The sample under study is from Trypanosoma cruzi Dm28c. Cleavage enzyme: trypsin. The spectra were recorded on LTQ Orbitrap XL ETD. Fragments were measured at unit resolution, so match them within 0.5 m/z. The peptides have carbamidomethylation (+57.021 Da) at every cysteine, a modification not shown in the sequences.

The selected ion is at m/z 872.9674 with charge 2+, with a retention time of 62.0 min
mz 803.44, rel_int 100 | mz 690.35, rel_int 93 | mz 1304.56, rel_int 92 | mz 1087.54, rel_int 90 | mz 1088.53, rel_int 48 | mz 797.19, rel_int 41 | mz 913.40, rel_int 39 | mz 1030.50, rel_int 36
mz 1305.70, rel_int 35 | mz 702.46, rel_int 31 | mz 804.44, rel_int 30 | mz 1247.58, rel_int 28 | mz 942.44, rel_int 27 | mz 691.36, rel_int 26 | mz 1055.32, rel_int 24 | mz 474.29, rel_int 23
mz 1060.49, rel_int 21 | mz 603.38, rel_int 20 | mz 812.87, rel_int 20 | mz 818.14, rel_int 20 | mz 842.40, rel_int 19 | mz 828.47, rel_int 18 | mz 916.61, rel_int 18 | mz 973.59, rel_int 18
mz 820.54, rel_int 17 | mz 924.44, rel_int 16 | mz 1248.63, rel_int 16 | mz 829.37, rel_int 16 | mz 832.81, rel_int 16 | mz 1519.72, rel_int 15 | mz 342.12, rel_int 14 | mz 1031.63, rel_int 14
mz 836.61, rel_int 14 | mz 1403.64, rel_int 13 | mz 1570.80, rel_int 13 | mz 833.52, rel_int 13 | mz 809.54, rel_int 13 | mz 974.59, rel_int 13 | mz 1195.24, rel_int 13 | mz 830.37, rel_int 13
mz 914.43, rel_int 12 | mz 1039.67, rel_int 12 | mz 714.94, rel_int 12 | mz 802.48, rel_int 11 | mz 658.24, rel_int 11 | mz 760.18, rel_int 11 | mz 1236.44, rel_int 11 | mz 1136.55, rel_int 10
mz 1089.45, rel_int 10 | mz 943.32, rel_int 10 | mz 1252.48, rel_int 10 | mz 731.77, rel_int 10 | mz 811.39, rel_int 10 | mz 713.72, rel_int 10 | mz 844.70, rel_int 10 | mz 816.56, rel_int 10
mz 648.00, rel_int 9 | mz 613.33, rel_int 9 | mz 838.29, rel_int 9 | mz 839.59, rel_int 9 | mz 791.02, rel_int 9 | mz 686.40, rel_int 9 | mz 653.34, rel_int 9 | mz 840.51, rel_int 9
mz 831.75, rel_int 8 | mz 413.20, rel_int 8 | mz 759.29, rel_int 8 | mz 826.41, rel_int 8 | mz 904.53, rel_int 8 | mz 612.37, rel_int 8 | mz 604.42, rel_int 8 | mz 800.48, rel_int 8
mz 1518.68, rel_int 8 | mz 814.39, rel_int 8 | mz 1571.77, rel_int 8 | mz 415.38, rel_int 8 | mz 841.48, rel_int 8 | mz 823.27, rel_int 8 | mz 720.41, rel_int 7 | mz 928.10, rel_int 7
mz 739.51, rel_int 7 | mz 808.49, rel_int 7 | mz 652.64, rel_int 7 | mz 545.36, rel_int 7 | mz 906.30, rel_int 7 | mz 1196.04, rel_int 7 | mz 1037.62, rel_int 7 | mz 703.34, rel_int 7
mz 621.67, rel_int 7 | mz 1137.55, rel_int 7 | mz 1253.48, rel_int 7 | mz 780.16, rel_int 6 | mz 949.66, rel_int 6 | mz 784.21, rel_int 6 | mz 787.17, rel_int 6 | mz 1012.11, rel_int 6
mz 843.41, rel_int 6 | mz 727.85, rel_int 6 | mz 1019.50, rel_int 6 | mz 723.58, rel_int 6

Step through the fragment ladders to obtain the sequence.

The precursor has m/z 872.9674 and charge 2+, which gives a neutral mass of 1743.920 Da.

Stepping through the y ions from the C-terminus, beginning from water plus a proton (19.018):
y? 474.29: +455.27 = an unread stretch
y? 603.38: +129.09 = E
y? 690.35: +86.97 = S
y? 803.44: +113.09 = L/I
y? 916.61: +113.17 = L/I
y? 973.59: +56.98 = G
y? 1030.50: +56.91 = G
y? 1087.54: +57.04 = G
y? 1247.58: +160.04 = C(+57.02)
y? 1304.56: +56.98 = G
y? 1403.64: +99.08 = V
y? 1518.68: +115.04 = D
From the final y ion to the full peptide (MH+): 226.25 = a gap that fits E + P, or L/I + L/I (order open)

Stepping through the b ions from the N-terminus, beginning from a proton (1.007):
b? 342.12: +341.11 = an unread stretch
b? 658.24: +316.12 = a gap that fits C(+57.02) + R (order open)
b? 942.44: +284.20 = a gap that fits F + H, or H + M(+15.99), or K/Q + R (order open)
b? 1570.80: +628.36 = an unread stretch
Mass difference, last b ion to MH+ minus H2O: 156.12 = R

b 1570.80 plus y 474.29 differs from the neutral mass plus two protons by 299.16 = a gap that fits L/I + W (order open)

These singly charged ions give only part of the sequence: <gap 226.25>DVGCGGGLLSE<gap 299.16>R. Mass does not tell L from I, so L stands for either.

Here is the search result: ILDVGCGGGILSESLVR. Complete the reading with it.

IL weighs 226.168, for the gap of 226.25.
SLV weighs 299.185, for the gap of 299.16.
The whole peptide comes to 1743.919 Da, against 1743.920 measured.

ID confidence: 99%
Assignments: b3 342.12, a4 413.20, y4 474.29, y5 603.38, y5 isotope 604.42, b6 658.24, y6 690.35, y6 isotope 691.36, y14++ 702.46, y7 803.44, y7 isotope 804.44, b9-H2O 811.39, y16++ 816.56, y8 916.61, b10-H2O 924.44, b10 942.44, b10 isotope 943.32, y9 973.59, y9 isotope 974.59, y10 1030.50, y10 isotope 1031.63, b11-H2O 1037.62, y11 1087.54, y11 isotope 1088.53, y12 1247.58, y12 isotope 1248.63, y13 1304.56, y13 isotope 1305.70, y14 1403.64, y15 1518.68, b16 1570.80, b16 isotope 1571.77